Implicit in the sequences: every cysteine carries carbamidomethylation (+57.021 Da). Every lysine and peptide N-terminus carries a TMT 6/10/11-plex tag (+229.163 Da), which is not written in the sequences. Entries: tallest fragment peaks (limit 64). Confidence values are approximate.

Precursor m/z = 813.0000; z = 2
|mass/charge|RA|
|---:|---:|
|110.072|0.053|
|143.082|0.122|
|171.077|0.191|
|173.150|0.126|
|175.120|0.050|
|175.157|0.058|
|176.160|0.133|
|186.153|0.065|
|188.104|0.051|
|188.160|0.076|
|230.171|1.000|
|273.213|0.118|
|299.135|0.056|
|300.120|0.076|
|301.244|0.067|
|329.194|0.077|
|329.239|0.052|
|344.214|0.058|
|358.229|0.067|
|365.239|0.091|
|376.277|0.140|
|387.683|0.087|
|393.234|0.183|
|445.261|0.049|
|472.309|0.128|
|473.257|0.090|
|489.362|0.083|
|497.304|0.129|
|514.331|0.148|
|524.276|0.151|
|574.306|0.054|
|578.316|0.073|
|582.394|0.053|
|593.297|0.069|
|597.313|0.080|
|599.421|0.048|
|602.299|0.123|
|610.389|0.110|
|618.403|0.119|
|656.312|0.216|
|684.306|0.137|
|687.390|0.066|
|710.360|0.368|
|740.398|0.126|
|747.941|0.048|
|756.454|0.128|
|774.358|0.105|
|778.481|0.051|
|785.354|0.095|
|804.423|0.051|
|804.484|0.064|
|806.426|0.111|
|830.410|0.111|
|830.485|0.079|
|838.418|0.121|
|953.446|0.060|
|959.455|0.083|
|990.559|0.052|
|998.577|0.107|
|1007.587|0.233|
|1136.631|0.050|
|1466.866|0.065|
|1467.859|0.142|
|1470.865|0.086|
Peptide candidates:
1) QRLPAPDEKI	99%
PTMs: only the fixed ones; Error: +8.6 ppm; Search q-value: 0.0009; Residues the ladder does not order: P4-A5, P6-D7, K9-I10
Fragment annotation: 230.171 whole tag, 358.229 b1, 489.362 y2, 497.304 b2-NH3, 514.331 b2, 599.421 a3, 610.389 b3-NH3, 618.403 y3, 778.481 b5-NH3, 804.484 prec-NH3^2+, 830.485 y5, 990.559 b7-NH3, 998.577 y7, 1007.587 b7, 1136.631 b8

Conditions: The sample was prepared from Mus musculus. Sample conditions: material: skeletal muscle. Cleavage enzyme: trypsin. Recorded on Q Exactive HF.